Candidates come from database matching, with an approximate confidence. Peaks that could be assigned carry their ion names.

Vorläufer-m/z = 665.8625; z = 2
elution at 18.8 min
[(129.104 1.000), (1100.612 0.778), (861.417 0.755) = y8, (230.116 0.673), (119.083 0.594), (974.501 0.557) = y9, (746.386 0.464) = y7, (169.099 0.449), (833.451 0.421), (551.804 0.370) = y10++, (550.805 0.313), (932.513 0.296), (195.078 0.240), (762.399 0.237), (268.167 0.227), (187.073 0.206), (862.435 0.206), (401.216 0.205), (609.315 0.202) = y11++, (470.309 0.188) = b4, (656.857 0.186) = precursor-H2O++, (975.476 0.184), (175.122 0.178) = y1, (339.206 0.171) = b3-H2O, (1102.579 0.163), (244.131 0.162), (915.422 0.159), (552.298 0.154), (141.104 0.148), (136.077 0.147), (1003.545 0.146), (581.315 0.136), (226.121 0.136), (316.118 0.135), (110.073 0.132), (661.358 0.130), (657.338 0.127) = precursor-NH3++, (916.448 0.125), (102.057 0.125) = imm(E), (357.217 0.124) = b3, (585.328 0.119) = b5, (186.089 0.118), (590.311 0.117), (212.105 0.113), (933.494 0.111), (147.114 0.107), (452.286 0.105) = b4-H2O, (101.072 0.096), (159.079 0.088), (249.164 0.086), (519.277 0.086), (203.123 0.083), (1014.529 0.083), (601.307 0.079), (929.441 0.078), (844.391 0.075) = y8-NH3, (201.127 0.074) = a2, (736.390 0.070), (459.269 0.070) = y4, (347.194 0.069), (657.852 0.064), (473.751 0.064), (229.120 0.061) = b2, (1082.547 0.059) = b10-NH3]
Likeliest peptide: LDKLDGTEINGR - secure
Mods: none | Chemical formula: C55H95N17O21 | Precursor error: +16.2 ppm | Protein match: Serine/arginine-rich splicing factor 6 (SRSF6, Q13247) | Protein positions: 163-174 | Organism: Homo sapiens | Precursor neutral mass: 1329.710 Da | Specificity: one end was not made by the enzyme | Order taken from the database: G6-E8, I9-G11

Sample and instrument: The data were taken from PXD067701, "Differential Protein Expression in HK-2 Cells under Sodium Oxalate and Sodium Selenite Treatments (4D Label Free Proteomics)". The sample analysed here came from Homo sapiens. The sample: strain: HK-2; material: cells. Proteins were cut into peptides with trypsin. Instrument = Q Exactive; fragmentation = HCD.